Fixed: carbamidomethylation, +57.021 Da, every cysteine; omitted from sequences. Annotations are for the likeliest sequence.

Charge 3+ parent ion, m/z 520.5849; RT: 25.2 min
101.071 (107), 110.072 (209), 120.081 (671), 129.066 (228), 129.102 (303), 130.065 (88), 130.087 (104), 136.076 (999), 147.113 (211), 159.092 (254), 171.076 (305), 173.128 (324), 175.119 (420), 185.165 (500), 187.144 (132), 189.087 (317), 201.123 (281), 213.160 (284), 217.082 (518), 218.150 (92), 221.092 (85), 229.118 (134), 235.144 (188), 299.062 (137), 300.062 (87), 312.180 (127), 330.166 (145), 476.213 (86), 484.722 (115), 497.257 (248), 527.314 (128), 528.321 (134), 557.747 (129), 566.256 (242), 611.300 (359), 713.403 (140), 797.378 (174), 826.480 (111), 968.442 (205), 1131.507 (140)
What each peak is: 175.119: y1 +R, 312.180: y2 +H, 497.257: y4 +GQ, 611.300: y5 +N, 797.378: y6 +W, 968.442: y8 +GN, 484.722: y8++, 1131.507: y9 +Y, 566.256: y9++, 217.082: b2 +TD, 330.166: b3 +I, 476.213: y8-NH3++, 557.747: y9-NH3++, 189.087: a2, 185.165: internal-IV-CO, 201.123: internal-DI-CO, 213.160: internal-IV, 221.092: internal-YG, 229.118: internal-DI, 101.071: imm(Q), 110.072: imm(H), 136.076: imm(Y), 159.092: imm(W)
Proposed peptide: TDIVYGNWNGQHR (high)
Modified residues: none
Elemental formula: C68H98N22O21
Precursor mass error: +3.3 ppm
Intensity explained: 64%
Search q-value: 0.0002
Measured neutral mass: 1558.733 Da

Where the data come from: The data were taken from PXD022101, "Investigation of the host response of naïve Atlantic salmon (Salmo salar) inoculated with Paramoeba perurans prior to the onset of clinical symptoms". The sample was prepared from Salmo salar. Sample details: material: blood serum. Enzyme: trypsin. Peptides were fragmented with HCD and the spectra were recorded on Q Exactive.